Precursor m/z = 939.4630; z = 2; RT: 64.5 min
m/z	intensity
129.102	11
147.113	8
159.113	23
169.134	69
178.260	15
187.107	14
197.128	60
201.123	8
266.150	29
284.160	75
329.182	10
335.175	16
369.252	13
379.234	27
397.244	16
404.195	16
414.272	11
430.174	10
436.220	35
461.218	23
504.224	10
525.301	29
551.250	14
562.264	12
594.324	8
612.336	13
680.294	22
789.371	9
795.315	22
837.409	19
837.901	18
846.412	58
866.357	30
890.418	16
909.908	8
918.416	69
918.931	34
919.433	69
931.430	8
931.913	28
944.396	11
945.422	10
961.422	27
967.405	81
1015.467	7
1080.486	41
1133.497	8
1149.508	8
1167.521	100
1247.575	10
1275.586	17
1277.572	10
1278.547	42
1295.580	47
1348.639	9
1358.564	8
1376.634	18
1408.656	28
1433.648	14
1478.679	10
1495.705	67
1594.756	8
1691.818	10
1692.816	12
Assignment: SVPVSLQSLTADEDTGMK
Confidence: 0.99
Modifications: none | Chemical formula: C78H132N20O31S | Calculated mass: 1876.9088 Da | Error: +1.4 ppm | Bond coverage: 15 of 17 | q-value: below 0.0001 | Measured neutral mass: 1876.911 Da
Fragment assignments:
129.102	11	y1-H2O
147.113	8	y1
159.113	23	a2
169.134	69	internal-VP-CO
178.260	15	none
187.107	14	b2
197.128	60	internal-VP
201.123	8	internal-SL
266.150	29	b3-H2O
284.160	75	b3
329.182	10	internal-SLQ
335.175	16	y3
369.252	13	none
379.234	27	none
397.244	16	internal-PVSL
404.195	16	none
414.272	11	none
430.174	10	none
436.220	35	y4
461.218	23	none
504.224	10	none
525.301	29	internal-PVSLQ
551.250	14	y5
562.264	12	none
594.324	8	none
612.336	13	internal-PVSLQS
680.294	22	y6
789.371	9	y15-NH3^2+
795.315	22	y7
837.409	19	y16-H2O^2+
837.901	18	y16-NH3^2+
846.412	58	y16^2+
866.357	30	y8
890.418	16	none
909.908	8	none
918.416	69	none
918.931	34	none
919.433	69	none
931.430	8	none
931.913	28	none
944.396	11	none
945.422	10	none
961.422	27	none
967.405	81	y9
1015.467	7	none
1080.486	41	y10
1133.497	8	none
1149.508	8	y11-H2O
1167.521	100	y11
1247.575	10	none
1275.586	17	none
1277.572	10	y12-H2O
1278.547	42	y12-NH3
1295.580	47	y12
1348.639	9	none
1358.564	8	none
1376.634	18	none
1408.656	28	y13
1433.648	14	none
1478.679	10	y14-NH3
1495.705	67	y14
1594.756	8	y15
1691.818	10	y16
1692.816	12	y16 isotope

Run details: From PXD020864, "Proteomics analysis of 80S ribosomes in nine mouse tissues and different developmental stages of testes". This one is from Mus musculus. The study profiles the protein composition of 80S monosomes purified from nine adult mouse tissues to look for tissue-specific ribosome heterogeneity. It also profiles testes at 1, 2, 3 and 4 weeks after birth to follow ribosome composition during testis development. Recorded for this sample: material: kidney; time: adult; extract: 80S ribosome (monosome) proteins. Peptides were produced with trypsin as the protease. The spectra come from Orbitrap Fusion Lumos, and fragmentation was by HCD.